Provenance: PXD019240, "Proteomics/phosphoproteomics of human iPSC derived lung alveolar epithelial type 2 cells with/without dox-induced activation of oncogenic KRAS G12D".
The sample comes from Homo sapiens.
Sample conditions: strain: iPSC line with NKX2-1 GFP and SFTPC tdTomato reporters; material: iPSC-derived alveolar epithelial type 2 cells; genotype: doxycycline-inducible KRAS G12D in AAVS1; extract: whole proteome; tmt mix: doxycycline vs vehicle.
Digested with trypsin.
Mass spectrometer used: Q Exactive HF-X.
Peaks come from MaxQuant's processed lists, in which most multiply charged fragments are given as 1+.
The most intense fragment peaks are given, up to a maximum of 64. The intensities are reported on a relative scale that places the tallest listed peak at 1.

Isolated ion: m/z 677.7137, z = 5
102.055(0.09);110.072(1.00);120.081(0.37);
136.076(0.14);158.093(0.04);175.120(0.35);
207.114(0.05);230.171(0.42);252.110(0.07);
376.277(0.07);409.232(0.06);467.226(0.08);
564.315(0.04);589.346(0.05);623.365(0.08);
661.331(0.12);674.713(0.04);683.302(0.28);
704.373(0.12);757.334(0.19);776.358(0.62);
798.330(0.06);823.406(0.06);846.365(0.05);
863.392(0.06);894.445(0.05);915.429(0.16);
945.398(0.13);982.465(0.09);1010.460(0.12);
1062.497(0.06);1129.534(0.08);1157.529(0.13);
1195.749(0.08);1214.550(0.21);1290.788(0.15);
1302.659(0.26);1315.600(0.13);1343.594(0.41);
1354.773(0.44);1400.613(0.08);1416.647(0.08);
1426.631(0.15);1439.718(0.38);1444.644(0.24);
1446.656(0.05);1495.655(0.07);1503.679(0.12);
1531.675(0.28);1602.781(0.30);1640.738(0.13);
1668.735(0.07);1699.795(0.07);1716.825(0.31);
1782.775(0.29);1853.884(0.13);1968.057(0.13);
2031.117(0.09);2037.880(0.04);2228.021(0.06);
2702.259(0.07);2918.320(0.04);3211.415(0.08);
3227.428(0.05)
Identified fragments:
102.055	E immonium
110.072	H immonium
120.081	F immonium
136.076	Y immonium
158.093	y1-NH3
175.120	y1
230.171	intact tag
252.110	int HN
467.226	y3
661.331	b3
683.302	y5
757.334	b11-H2O²⁺
776.358	b4
798.330	y6
846.365	b5-NH3
863.392	b5
945.398	y7
982.465	a6
1010.460	b6
1129.534	a7
1157.529	b7
1214.550	b8
1302.659	y8
1315.600	a9
1343.594	b9
1416.647	a10
1426.631	b10-H2O
1439.718	y9
1444.644	b10
1503.679	a11
1531.675	b11
1602.781	y10
1640.738	a12
1668.735	b12
1699.795	y11-NH3
1716.825	y11
1782.775	b13
1853.884	y12
2228.021	y16
2702.259	b18
2918.320	b20
Sequences that fit:
#1 (tmt)-C(cam)RDDSFFGETSHNYHK(tmt)FDSEYER, 99%
Elemental formula: C142[13C]8H212N38[15N]2O48S
Explained intensity: 80%
Source protein: Matrin-3 (MATR3, P43243)
Protein positions: 230-252
Order taken from the database: C1-D3, S19-E20, Y21-E22